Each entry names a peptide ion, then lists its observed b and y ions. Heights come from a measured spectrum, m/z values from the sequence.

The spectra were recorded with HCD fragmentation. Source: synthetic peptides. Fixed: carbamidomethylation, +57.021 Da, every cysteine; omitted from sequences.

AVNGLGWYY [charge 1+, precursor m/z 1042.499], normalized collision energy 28
"171.113","83" (b2)
"285.156","519" (b3)
"342.177","999" (b4)
"345.145","758" (y2)
"455.261","286" (b5)
"512.283","290" (b6)
"531.224","146" (y3)
"588.245","62" (y4)
"698.362","803" (b7)
"701.329","98" (y5)
"758.351","137" (y6)
"861.425","742" (b8)
"872.394","167" (y7)

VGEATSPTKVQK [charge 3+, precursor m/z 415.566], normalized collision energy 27
"147.113","55" (y1)
"157.097","123" (b2)
"275.171","17" (y2)
"286.140","52" (b3)
"350.721","75" (y6^2+)
"357.177","14" (b4)
"374.240","13" (y3)
"394.237","77" (y7^2+)
"444.761","93" (y8^2+)
"458.225","10" (b5)
"480.280","218" (y9^2+)
"544.801","224" (y10^2+)
"573.312","999" (y11^2+)
"700.435","131" (y6)
"787.467","72" (y7)
"871.452","14" (b9)
"888.515","30" (y8)
"959.552","16" (y9)

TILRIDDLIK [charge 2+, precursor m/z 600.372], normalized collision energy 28
"147.113","689" (y1)
"215.139","71" (b2)
"260.197","230" (y2)
"373.281","332" (y3)
"414.235","51" (b7^2+)
"470.777","50" (b8^2+)
"484.324","25" (b4)
"488.308","171" (y4)
"493.306","18" (y8^2+)
"549.848","11" (y9^2+)
"597.408","13" (b5)
"603.335","22" (y5)
"712.435","221" (b6)
"716.419","44" (y6)
"827.462","875" (b7)
"872.520","11" (y7)
"940.546","999" (b8)
"985.604","70" (y8)
"1053.630","875" (b9)

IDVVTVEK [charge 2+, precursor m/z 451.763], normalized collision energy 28
"147.113","160" (y1)
"229.118","561" (b2)
"276.155","167" (y2)
"328.187","65" (b3)
"375.224","111" (y3)
"528.303","41" (b5)
"575.340","583" (y5)
"674.408","974" (y6)
"789.435","999" (y7)

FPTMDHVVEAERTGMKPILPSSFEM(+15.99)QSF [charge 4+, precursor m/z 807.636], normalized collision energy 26
"166.086","618" (y1)
"245.128","65" (b2)
"253.118","999" (y2)
"381.177","103" (y3)
"414.689","65" (b7^2+)
"592.244","85" (b5)
"706.835","103" (b12^2+)
"718.368","325" (b19^3+)
"757.359","90" (b13^2+)
"785.870","63" (b14^2+)
"828.371","89" (b7)
"851.390","162" (b15^2+)
"857.763","243" (b23^3+)
"900.777","768" (b24^3+)
"915.437","141" (b16^2+)
"949.789","431" (b25^3+)
"986.487","102" (y17^2+)
"992.475","460" (b26^3+)
"1020.506","146" (b18^2+)
"1021.486","170" (b27^3+)
"1077.048","228" (b19^2+)

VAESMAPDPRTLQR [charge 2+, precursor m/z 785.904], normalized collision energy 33
"171.113","157" (b2)
"175.119","356" (y1)
"300.155","103" (b3)
"387.187","67" (b4)
"517.309","71" (y4)
"518.228","66" (b5)
"589.265","209" (b6)
"636.330","173" (y11^2+)
"770.463","999" (y6)
"801.345","155" (b8)
"1396.689","75" (b13)

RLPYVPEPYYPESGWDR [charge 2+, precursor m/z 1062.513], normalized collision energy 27
"175.119","999" (y1)
"270.192","170" (b2)
"530.309","102" (b4)
"620.279","678" (y5)
"629.377","373" (b5)
"846.374","141" (y7)
"855.472","818" (b7)
"1115.588","76" (b9)
"1269.553","557" (y10)
"1278.652","332" (b10)
"1495.649","380" (y12)
"1504.747","398" (b12)
"1854.833","173" (y15)
"1949.907","492" (b16)
"1967.917","70" (y16)

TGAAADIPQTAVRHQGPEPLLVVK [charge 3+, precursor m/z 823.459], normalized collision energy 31
"147.113","44" (y1)
"159.076","122" (b2)
"173.128","12" (y3^2+)
"230.114","224" (b3)
"246.181","48" (y2)
"301.151","122" (b4)
"345.250","38" (y3)
"372.188","56" (b5)
"458.334","29" (y4)
"487.215","216" (b6)
"600.299","85" (b7)
"668.471","52" (y6)
"736.441","11" (y13^2+)
"759.395","30" (b15^2+)
"771.959","17" (y14^2+)
"822.483","48" (y15^2+)
"886.513","36" (y16^2+)
"894.566","12" (y8)
"935.039","999" (y17^2+)
"951.587","35" (y9)
"991.581","155" (y18^2+)
"1049.094","208" (y19^2+)
"1062.563","25" (b21^2+)
"1084.613","151" (y20^2+)
"1112.098","16" (b22^2+)
"1120.131","76" (y21^2+)
"1155.650","18" (y22^2+)

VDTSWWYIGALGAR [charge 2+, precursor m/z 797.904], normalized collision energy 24
"175.119","73" (y1)
"215.103","100" (b2)
"246.156","34" (y2)
"303.178","162" (y3)
"316.150","87" (b3)
"403.182","59" (b4)
"416.262","122" (y4)
"487.299","135" (y5)
"503.777","10" (y9^2+)
"544.320","705" (y6)
"589.262","147" (b5)
"596.817","53" (y10^2+)
"640.333","9" (y11^2+)
"657.404","478" (y7)
"690.857","18" (y12^2+)
"775.341","113" (b6)
"820.468","922" (y8)
"938.404","76" (b7)
"1006.547","999" (y9)
"1051.488","45" (b8)
"1179.547","20" (b10)
"1192.626","285" (y10)
"1279.658","110" (y11)
"1292.631","13" (b11)
"1349.652","9" (b12)
"1380.706","46" (y12)

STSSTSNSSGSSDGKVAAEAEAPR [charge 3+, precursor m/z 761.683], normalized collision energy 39
"175.119","127" (y1)
"189.087","190" (b2)
"272.172","197" (y2)
"343.209","367" (y3)
"543.289","361" (y5)
"672.331","217" (y6)
"722.855","86" (y15^2+)
"743.368","510" (y7)
"766.371","113" (y16^2+)
"814.405","999" (y8)
"866.908","87" (y18^2+)
"913.474","672" (y9)
"1098.590","235" (y11)
"1213.617","107" (y12)
"1300.649","85" (y13)
"1444.703","92" (y15)

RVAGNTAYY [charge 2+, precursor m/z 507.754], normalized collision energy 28
"182.081","328" (y1)
"256.177","4" (b2)
"300.167","65" (b6^2+)
"327.214","4" (b3)
"335.685","48" (b7^2+)
"345.145","328" (y2)
"384.235","5" (b4)
"416.182","2" (y3)
"417.217","5" (b8^2+)
"498.278","34" (b5)
"517.229","2" (y4)
"599.326","200" (b6)
"670.363","999" (b7)
"833.426","423" (b8)

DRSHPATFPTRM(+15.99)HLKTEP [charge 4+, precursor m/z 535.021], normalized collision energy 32
"116.071","999" (y1)
"245.113","8" (y2)
"248.617","74" (b4^2+)
"272.135","14" (b2)
"297.143","50" (b5^2+)
"332.662","172" (b6^2+)
"346.161","9" (y3)
"383.186","75" (b7^2+)
"456.720","26" (b8^2+)
"458.240","9" (y11^3+)
"474.256","40" (y4)
"496.226","602" (b4)
"514.271","19" (y8^2+)
"515.601","10" (y13^3+)
"517.581","45" (b13^3+)
"547.952","110" (y14^3+)
"555.276","20" (b14^3+)
"564.795","29" (y9^2+)
"597.974","76" (b15^3+)
"613.322","85" (y10^2+)
"631.656","51" (b16^3+)
"633.821","10" (b11^2+)
"664.316","14" (b6)
"674.671","155" (b17^3+)
"674.683","155" (y17^3+)
"686.856","35" (y11^2+)
"737.380","86" (y12^2+)
"765.364","17" (b7)
"772.898","39" (y13^2+)
"775.868","62" (b13^2+)
"832.410","28" (b14^2+)
"912.432","14" (b8)

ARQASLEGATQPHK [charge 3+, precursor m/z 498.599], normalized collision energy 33
"147.113","92" (y1)
"214.124","12" (b4^2+)
"228.146","45" (b2)
"255.145","9" (y4^2+)
"257.640","111" (b5^2+)
"284.172","121" (y2)
"305.669","113" (y5^2+)
"314.182","24" (b6^2+)
"341.188","57" (y6^2+)
"356.204","47" (b3)
"369.698","175" (y7^2+)
"378.704","44" (b7^2+)
"381.224","863" (y3)
"407.214","45" (b8^2+)
"427.241","159" (b4)
"434.220","44" (y8^2+)
"442.733","14" (b9^2+)
"490.762","22" (y9^2+)
"493.257","84" (b10^2+)
"509.283","54" (y4)
"514.273","999" (b5)
"557.286","14" (b11^2+)
"610.331","342" (y5)
"627.357","841" (b6)
"674.342","20" (b13^2+)
"681.368","153" (y6)
"738.389","901" (y7)
"756.400","291" (b7)
"813.421","280" (b8)
"867.432","292" (y8)
"884.458","76" (b9)
"980.516","25" (y9)
"985.506","19" (b10)
"1113.565","37" (b11)

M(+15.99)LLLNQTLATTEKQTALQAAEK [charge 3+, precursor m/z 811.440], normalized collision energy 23
"147.113","20" (y1)
"261.127","407" (b2)
"374.211","456" (b3)
"487.295","97" (b4)
"544.309","39" (y10^2+)
"601.338","35" (b5)
"659.354","41" (y12^2+)
"709.878","39" (y13^2+)
"729.396","37" (b6)
"730.409","68" (y7)
"745.396","54" (y14^2+)
"801.938","129" (y15^2+)
"831.457","57" (y8)
"852.462","201" (y16^2+)
"887.474","39" (b16^2+)
"916.492","180" (y17^2+)
"959.516","41" (y9)
"973.513","759" (y18^2+)
"1030.055","999" (y19^2+)
"1086.597","776" (y20^2+)
"1087.611","400" (y10)
"1143.139","61" (y21^2+)
"1143.604","91" (b21^2+)